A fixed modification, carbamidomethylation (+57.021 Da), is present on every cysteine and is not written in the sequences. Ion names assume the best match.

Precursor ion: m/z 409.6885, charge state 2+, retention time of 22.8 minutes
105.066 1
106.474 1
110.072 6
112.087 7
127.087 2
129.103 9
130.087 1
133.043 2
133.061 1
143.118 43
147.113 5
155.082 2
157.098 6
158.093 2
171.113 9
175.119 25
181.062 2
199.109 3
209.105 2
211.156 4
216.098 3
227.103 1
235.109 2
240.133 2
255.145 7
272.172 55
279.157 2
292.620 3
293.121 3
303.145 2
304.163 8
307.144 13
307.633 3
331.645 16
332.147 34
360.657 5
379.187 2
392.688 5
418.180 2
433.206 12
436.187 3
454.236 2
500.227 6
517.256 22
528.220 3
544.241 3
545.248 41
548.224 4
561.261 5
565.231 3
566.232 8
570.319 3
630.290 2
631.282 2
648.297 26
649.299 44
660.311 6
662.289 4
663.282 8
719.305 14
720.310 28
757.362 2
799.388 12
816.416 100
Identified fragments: 331.645 [y_5 2+], 719.305 [y_6], 307.144 [y_2], 129.103 [a_2], 157.098 [b_2], 147.113 [y_1], 662.289 [y_5], 565.231 [y_4], 436.187 [y_3], 133.043 [imm. C(cam)], 418.180 [y_3-H2O], 130.087 [y_1-NH3]
Proposed peptide: VGPEECK - 90%
Modified residues: only the fixed ones; Intensity explained: 12%; Bond coverage: 6 of 6; Source protein: Male fertility factor kl3 (kl-3, A8Y5B7); Residues the ladder does not order: none

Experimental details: Species: Drosophila melanogaster. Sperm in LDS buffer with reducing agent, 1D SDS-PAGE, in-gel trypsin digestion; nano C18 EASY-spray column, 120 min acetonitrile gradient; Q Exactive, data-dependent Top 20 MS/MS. Sample details: strain: w1118; material: sperm from seminal vesicles; time: 7 days old; medium: cornmeal medium. For digestion, trypsin was used. These spectra were measured on Q Exactive.